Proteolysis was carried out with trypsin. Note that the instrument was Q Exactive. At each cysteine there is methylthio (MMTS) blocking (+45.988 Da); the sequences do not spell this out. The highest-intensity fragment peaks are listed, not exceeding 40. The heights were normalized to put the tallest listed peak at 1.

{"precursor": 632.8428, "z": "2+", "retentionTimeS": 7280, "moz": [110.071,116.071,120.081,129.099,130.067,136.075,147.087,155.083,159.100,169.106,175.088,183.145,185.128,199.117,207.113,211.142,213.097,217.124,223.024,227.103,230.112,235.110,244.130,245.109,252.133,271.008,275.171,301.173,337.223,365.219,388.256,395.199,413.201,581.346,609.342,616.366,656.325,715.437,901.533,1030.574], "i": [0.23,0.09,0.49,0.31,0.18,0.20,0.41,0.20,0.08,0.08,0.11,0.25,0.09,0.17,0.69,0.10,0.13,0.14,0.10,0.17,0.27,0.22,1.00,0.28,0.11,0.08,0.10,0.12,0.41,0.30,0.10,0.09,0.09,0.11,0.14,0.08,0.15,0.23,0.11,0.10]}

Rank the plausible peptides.
SFESVVEVLGAK 0.99

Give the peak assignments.
120.081 (immonium F); 207.113 (a2); 235.110 (b2); 275.171 (y3); 388.256 (y4); 616.366 (y6); 715.437 (y7); 901.533 (y9); 1030.574 (y10)

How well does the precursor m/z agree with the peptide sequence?
The theoretical m/z is 632.8428, which gives an error of 0.0 ppm.